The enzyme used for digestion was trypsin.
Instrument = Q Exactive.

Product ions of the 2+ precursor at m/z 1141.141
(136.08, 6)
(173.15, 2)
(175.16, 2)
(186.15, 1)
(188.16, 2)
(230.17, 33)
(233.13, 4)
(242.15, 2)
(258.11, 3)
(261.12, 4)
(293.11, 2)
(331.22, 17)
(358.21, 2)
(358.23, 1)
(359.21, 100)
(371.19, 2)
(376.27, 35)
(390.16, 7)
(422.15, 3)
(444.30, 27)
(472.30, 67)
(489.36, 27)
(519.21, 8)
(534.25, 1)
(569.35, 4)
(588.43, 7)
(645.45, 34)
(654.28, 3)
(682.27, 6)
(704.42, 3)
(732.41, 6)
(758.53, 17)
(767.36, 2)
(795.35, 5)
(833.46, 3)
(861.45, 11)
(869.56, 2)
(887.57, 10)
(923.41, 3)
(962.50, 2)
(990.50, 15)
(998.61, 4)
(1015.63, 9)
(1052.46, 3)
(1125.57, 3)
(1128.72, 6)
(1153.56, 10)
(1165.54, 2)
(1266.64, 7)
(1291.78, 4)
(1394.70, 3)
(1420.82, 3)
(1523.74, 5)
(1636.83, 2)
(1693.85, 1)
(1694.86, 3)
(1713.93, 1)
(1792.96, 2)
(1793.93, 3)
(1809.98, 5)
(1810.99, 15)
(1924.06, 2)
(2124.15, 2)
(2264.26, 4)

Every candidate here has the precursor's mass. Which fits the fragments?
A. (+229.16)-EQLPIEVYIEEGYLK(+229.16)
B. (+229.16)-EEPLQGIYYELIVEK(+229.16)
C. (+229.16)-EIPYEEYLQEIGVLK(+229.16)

Candidate C: (+229.16)-EIPYEEYLQEIGVLK(+229.16). Counting the matched b and y ions gives 3 for A, 2 for B and 23 for C.

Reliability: confident, 99%
Annotation: [(136.08, "immonium Y"), (230.17, "tag ion"), (233.13, "internal PY-CO"), (242.15, "internal LQ"), (258.11, "internal QE"), (261.12, "internal PY"), (293.11, "internal YE"), (331.22, "a1"), (359.21, "b1"), (371.19, "internal LQE"), (376.27, "y1"), (390.16, "internal PYE"), (422.15, "internal YEE"), (444.30, "a2"), (472.30, "b2"), (489.36, "y2"), (519.21, "internal PYEE"), (534.25, "internal EYLQ"), (569.35, "b3"), (588.43, "y3"), (645.45, "y4"), (682.27, "internal PYEEY"), (704.42, "a4"), (732.41, "b4"), (758.53, "y5"), (795.35, "internal PYEEYL"), (833.46, "a5"), (861.45, "b5"), (869.56, "y6-H2O"), (887.57, "y6"), (962.50, "a6"), (990.50, "b6"), (998.61, "y7-NH3"), (1015.63, "y7"), (1125.57, "a7"), (1128.72, "y8"), (1153.56, "b7"), (1266.64, "b8"), (1291.78, "y9"), (1394.70, "b9"), (1420.82, "y10"), (1523.74, "b10"), (1636.83, "b11"), (1693.85, "b12"), (1792.96, "y13-NH3"), (1809.98, "y13")]